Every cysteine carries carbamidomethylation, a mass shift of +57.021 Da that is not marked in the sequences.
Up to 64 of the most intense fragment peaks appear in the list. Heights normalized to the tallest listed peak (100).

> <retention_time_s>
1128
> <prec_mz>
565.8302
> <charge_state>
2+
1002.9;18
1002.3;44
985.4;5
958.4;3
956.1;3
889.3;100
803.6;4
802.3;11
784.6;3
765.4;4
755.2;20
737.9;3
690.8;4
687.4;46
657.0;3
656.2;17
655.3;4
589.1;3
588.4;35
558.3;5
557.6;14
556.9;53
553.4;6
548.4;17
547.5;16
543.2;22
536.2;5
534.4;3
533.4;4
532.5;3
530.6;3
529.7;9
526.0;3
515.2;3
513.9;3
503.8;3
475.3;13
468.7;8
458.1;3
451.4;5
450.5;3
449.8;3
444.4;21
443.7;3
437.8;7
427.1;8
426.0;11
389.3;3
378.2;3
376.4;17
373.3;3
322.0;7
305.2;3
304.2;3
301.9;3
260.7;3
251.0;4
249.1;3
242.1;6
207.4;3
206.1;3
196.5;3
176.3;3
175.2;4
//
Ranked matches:
- KISDVIVSNR (high, 99%)
Explained intensity: 68%; Bond coverage: 8 of 9; Organism: Trichococcus patagoniensis; Measured neutral mass: 1129.646 Da; Stretches of unproven order: S8-N9
Labelled peaks: 889.3 (y8), 556.9 (precursor-H2O^2), 687.4 (y6), 1002.3 (y9), 588.4 (y5), 543.2 (b5), 444.4 (b4), 755.2 (b7), 656.2 (b6), 376.4 (y3), 557.6 (precursor-NH3^2), 475.3 (y4), 802.3 (y7), 426.0 (b4-H2O), 242.1 (b2), 985.4 (y9-NH3), 175.2 (y1), 458.1 (y4-NH3), 657.0 (b6 13C)

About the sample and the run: Derived from Trichococcus patagoniensis. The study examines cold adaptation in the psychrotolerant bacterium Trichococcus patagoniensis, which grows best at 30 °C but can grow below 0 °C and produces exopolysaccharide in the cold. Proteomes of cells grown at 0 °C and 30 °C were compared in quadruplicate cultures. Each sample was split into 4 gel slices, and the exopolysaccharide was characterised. Peptides were generated by digestion with trypsin. The fragmentation method was CID, and the measurements were made on LTQ Orbitrap. Expect fragment mass errors of up to 0.5 m/z.